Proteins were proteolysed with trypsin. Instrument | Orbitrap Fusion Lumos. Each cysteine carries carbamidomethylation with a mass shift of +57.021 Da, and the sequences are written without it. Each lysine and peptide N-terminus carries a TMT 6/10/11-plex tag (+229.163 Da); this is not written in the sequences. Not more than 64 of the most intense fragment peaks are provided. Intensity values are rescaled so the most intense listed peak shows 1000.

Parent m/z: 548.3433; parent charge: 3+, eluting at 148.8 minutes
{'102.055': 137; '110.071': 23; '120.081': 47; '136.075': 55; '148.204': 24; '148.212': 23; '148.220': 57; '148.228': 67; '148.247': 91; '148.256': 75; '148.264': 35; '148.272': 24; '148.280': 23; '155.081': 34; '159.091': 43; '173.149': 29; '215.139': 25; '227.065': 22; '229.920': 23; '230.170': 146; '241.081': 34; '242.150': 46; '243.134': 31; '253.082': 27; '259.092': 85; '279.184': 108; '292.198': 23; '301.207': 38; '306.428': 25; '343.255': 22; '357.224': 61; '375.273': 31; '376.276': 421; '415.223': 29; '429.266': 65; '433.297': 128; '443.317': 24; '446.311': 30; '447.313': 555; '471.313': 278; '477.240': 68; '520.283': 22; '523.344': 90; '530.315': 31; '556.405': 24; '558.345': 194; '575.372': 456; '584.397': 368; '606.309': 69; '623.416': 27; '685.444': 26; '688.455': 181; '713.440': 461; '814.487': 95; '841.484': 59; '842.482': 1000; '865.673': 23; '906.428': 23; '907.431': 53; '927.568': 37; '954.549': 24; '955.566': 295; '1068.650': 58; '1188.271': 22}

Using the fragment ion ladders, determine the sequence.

The neutral mass calculated from the precursor m/z 548.3433 and charge 3+ is 1642.008 Da.

With water plus a proton (19.018) as the starting point, the y ladder from the C-terminus reads:
y1 376.276: +357.258 = K(+229.16)
y2 447.313: +71.037 = A
y3 575.372: +128.059 = Q
y4 688.455: +113.083 = L/I
Step from the final y ion to the whole peptide (MH+): 954.56 = an unassigned stretch

b series, N-terminal residue first, counted from a proton (1.007):
b? 471.313: +470.306 = maybe L/I + Q, after taking off the terminal +229.16; order not shown
b? 584.397: +113.084 = L/I
b? 713.440: +129.043 = E
b? 842.482: +129.042 = E
b? 955.566: +113.084 = L/I
b? 1068.650: +113.084 = L/I
Mass difference, last b ion to MH+ minus H2O: 556.35 = an unassigned stretch

Putting the steps together: [470.306]LEELLQAK. This is not a full sequence. L is written for L/I.

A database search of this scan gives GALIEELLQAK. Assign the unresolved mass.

[+229.1629]-GAL accounts for the 470.306 gap (calc. 470.306).
Calculated mass 1642.007 Da; observed 1642.008 Da.

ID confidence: secure, 99%
Peak assignments:
ion	m/z
immonium E	102.055
int. IE-CO	215.139
whole tag	230.170
int. EE-H2O	241.081
int. LQ	242.150
int. IE	243.134
int. EE	259.092
y1	376.276
y9^3+	429.266
a3	443.317
y2	447.313
b3	471.313
y7^2+	530.315
a4	556.405
y3-NH3	558.345
y3	575.372
b4	584.397
a5	685.444
y4	688.455
b5	713.440
a6	814.487
b6	842.482
a7	927.568
b7	955.566
b8	1068.650